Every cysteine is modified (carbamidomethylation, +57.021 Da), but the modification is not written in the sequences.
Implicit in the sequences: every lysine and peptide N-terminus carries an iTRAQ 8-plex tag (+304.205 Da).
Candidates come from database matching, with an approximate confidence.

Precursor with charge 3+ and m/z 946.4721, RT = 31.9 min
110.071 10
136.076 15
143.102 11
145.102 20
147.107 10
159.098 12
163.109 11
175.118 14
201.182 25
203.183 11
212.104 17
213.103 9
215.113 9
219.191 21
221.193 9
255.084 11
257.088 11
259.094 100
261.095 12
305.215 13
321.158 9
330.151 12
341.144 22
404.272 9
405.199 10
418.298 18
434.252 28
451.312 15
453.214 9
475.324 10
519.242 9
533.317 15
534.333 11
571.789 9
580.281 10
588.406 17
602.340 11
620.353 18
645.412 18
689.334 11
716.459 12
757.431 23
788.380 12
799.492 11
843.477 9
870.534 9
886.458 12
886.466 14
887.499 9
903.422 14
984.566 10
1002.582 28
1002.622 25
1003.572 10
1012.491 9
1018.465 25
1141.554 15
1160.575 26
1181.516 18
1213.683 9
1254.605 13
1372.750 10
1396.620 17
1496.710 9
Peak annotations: 1002.582 [b8]; 1018.465 [y8]; 341.144 [internal-PNE]; 418.298 [b1]; 1181.516 [y9]; 645.412 [b4]; 588.406 [b3]; 1396.620 [y11]; 136.076 [immonium Y]; 175.118 [y1]; 903.422 [y7]; 305.215 [tag ion]; 788.380 [y6]; 716.459 [b5]; 689.334 [y5]; 799.492 [b6-H2O]; 475.324 [b2]; 984.566 [b8-H2O]; 321.158 [y2-NH3]; 870.534 [b7-H2O]; 1213.683 [b10]
Proposed sequence: LGLGATANPNEVSQYDDVYTSYR
ID confidence: firm, 99%
Formula: C117[13C]7H189N32[15N]O43 | Theoretical neutral mass: 2836.3822 Da | Error: +4.3 ppm | Explained intensity: 32% | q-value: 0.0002 | Neutral mass: 2836.394 Da

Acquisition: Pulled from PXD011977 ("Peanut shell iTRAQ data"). organism=Arachis hypogaea. Sample conditions: run type: fraction series; material: shell; extract: high-pH reversed-phase peptide fraction; itraq channels: mixed treatment conditions. Proteins were digested with trypsin. Acquisition instrument: TripleTOF 5600.